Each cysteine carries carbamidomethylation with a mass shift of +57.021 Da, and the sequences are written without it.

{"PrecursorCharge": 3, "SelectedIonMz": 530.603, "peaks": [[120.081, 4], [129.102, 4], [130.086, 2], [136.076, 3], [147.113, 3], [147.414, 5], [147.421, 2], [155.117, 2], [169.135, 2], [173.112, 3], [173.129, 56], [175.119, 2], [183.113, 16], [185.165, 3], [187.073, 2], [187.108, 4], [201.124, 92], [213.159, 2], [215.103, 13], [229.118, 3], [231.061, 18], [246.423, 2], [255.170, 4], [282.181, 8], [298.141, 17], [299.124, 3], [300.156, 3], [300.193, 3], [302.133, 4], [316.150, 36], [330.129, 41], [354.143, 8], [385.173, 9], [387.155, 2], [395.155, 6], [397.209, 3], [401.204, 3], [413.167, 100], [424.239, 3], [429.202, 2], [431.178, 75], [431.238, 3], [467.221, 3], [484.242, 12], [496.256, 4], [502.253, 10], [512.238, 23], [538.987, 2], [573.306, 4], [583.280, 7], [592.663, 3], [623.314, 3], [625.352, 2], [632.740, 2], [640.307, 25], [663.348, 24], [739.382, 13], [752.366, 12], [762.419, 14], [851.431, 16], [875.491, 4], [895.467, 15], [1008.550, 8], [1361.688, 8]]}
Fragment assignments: 175.119 y1 | 496.256 y4 | 583.280 y5 | 640.307 y6 | 739.382 y7 | 895.467 y9 | 1008.550 y10 | 573.306 y11 2+ | 1361.688 y13 | 229.118 b2 | 316.150 b3 | 752.366 b7 | 851.431 b8 | 298.141 b3-H2O | 201.124 a2 | 354.143 internal-SEH | 120.081 immonium F
Possible peptides:
1. DISEHLGVVGSSFSR, 99%
PTMs: none | Calculated mass: 1588.7845 Da | Cleavages seen: 11 of 14

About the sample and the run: The study's record names Spodoptera frugiperda and Trichoplusia ni. Recorded for this sample: strain: High Five; material: cells; extract: tryptic peptides, high pH reversed-phase prefractionated; method: MaxQuant Andromeda peak list, HCD FTMS. Cleavage enzyme: trypsin. Processing: isotope clusters collapsed and converted to charge 1; other peaks left as measured.